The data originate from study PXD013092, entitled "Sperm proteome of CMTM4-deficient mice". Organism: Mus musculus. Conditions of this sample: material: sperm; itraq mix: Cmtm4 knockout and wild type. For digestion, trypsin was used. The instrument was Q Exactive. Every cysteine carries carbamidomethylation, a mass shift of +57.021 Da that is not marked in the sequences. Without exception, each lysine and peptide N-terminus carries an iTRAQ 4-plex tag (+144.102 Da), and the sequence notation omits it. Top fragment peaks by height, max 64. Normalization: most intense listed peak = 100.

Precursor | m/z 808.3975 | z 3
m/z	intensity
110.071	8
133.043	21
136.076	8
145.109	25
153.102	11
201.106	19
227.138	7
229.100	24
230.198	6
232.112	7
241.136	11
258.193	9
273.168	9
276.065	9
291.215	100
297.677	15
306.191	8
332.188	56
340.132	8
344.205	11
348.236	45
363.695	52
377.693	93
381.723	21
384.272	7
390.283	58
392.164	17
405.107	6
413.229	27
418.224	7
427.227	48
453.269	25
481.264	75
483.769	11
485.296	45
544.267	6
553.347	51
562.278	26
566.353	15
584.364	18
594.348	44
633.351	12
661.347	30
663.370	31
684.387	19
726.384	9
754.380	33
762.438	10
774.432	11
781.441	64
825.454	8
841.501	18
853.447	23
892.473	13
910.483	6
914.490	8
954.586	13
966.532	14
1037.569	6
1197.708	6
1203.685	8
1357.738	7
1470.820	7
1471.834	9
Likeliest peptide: QAHLCVLASNCDEPMYVK
Probability: 0.99
Theoretical neutral mass: 2422.1687 Da | Bond coverage: 14 of 17 | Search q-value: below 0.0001 | Protein: Small ribosomal subunit protein eS12 (Rps12, P63323) | Protein positions: 46-63 | Neutral mass: 2422.171 Da
Peak labels:
m/z 291.22: y1+
m/z 390.28: y2+
m/z 553.35: y3+
m/z 684.39: y4+
m/z 781.44: y5+
m/z 910.48: y6+
m/z 273.17: b1+
m/z 344.21: b2+
m/z 481.26: b3+
m/z 241.14: b3++
m/z 594.35: b4+
m/z 297.68: b4++
m/z 754.38: b5+
m/z 377.69: b5++
m/z 853.45: b6+
m/z 427.23: b6++
m/z 966.53: b7+
m/z 483.77: b7++
m/z 1037.57: b8+
m/z 892.47: y6-H2O+
m/z 418.22: b6-H2O++
m/z 453.27: a3+
m/z 566.35: a4+
m/z 726.38: a5+
m/z 825.45: a6+
m/z 201.11: int. PM-CO
m/z 229.10: int. PM
m/z 276.07: int. CD
m/z 392.16: int. PMY
m/z 405.11: int. CDE
m/z 110.07: imm(H)
m/z 133.04: imm(C(cam))
m/z 136.08: imm(Y)
m/z 145.11: intact tag